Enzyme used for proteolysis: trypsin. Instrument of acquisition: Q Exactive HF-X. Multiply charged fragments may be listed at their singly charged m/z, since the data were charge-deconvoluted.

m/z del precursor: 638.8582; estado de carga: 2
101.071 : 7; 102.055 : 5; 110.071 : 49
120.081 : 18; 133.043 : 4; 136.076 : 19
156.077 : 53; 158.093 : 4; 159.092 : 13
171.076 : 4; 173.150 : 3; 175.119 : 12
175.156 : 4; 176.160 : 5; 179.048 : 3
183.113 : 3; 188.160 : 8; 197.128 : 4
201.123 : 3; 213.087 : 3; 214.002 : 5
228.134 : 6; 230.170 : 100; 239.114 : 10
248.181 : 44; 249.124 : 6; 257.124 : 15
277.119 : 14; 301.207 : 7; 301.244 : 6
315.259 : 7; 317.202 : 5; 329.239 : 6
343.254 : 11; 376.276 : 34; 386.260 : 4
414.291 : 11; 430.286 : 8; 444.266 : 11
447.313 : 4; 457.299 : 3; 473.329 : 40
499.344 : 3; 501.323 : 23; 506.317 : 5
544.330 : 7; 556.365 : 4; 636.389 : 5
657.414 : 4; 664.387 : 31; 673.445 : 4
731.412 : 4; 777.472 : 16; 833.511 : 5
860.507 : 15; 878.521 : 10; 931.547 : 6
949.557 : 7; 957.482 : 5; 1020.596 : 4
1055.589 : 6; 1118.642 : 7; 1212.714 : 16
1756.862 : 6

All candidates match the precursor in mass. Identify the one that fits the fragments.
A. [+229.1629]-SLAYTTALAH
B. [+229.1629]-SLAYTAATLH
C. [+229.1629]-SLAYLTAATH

It is C, [+229.1629]-SLAYLTAATH. Matched b and y ions: 5 for A, 5 for B and 10 for C.

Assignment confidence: near certain, 99%
Peak labels:
- 156.08: y1
- 257.12: y2
- 317.20: b1
- 430.29: b2
- 501.32: b3
- 664.39: b4
- 777.47: b5
- 878.52: b6
- 949.56: b7
- 1020.60: b8
- 239.11: y2-H2O
- 860.51: b6-H2O
- 931.55: b7-H2O
- 473.33: a3
- 636.39: a4
- 110.07: imm. H
- 136.08: imm. Y
- 230.17: intact tag